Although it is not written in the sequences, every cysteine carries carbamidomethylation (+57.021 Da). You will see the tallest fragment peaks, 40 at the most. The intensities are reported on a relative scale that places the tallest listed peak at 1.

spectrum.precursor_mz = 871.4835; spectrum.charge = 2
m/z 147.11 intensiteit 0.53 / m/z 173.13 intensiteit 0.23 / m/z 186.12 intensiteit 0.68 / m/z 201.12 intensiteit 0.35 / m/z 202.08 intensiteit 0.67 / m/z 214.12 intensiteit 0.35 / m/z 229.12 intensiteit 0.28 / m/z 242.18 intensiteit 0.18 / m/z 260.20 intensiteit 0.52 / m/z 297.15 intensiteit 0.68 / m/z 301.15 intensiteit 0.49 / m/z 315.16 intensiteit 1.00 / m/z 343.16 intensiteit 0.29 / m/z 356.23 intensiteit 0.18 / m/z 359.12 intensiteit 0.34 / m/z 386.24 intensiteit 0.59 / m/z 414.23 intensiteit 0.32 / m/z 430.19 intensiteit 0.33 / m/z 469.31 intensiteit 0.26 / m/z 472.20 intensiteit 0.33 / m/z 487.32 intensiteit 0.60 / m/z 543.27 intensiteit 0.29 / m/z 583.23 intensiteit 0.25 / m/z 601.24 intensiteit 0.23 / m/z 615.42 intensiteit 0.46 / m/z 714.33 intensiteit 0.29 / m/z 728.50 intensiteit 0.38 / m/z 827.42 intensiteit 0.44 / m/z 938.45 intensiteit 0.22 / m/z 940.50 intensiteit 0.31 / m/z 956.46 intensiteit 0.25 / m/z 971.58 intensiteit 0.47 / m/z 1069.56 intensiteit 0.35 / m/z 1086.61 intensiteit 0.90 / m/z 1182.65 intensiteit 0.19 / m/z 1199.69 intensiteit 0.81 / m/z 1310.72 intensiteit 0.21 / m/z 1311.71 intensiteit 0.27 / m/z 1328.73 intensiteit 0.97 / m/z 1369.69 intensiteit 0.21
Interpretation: ISNVELDNELKNIIK, firm, 99%
Elemental formula: C76H132N20O26
Monoisotopic mass: 1740.9622 Da
Error: -5.6 ppm
Explained intensity: 85%
Protein match: NADPH-dependent FMN reductase (Fjoh_2470, A5FH23)
Species: Flavobacterium johnsoniae
Neutral mass: 1740.952 Da
Order taken from the database: I1-S2, N8-E9
Marked peaks:
- y1, 147.11
- a2, 173.13
- internal-NV-28, 186.12
- b2, 201.12
- internal-SN, 202.08
- internal-NV, 214.12
- internal-VE, 229.12
- y2-18, 242.18
- y2, 260.20
- b3-18, 297.15
- internal-SNV, 301.15
- b3, 315.16
- internal-NVE, 343.16
- internal-LKN, 356.23
- internal-DNE, 359.12
- a4, 386.24
- b4, 414.23
- internal-SNVE, 430.19
- y4-18, 469.31
- internal-ELDN, 472.20
- y4, 487.32
- b5, 543.27
- y5, 615.42
- y6, 728.50
- y8, 971.58
- y9, 1086.61
- y10, 1199.69
- y11-18, 1310.72
- y11-17, 1311.71
- y11, 1328.73
- b12, 1369.69

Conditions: The sample was taken from Flavobacterium johnsoniae UW101. Experimental condition: strain: UW101; material: soluble fraction; extract: SDS-PAGE gel bands, trypsin digest. Digestion: trypsin. Instrument used: Orbitrap Fusion Lumos.